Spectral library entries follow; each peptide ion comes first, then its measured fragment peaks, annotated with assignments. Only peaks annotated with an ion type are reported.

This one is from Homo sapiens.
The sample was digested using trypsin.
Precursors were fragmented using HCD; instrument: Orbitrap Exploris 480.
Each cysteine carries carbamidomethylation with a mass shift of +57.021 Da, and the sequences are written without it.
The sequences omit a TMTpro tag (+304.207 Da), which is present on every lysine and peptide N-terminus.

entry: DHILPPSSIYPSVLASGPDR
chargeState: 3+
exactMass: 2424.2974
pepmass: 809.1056
peak_list:
  - [557.300, 999, "b2"]
  - [998.526, 995, "y10"]
  - [783.468, 881, "b4"]
  - [670.384, 733, "b3"]
  - [110.071, 723, "immonium H"]
  - [175.119, 663, "y1"]
  - [136.076, 541, "immonium Y"]
  - [420.241, 490, "b1"]
  - [305.214, 400, "cleaved tag"]
  - [279.154, 351, "b2^2"]
  - [1161.591, 345, "y11"]
  - [642.389, 273, "a3"]
  - [369.177, 237, "internal-PPSS"]
  - [715.375, 200, "y7"]
  - [821.925, 154, "y16^2"]
  - [1545.788, 151, "y15"]
  - [529.305, 134, "a2"]
  - [901.477, 133, "y9"]
  - [185.092, 130, "internal-PS"]
  - [282.144, 120, "internal-PPS"]
Posterior probability: 0.99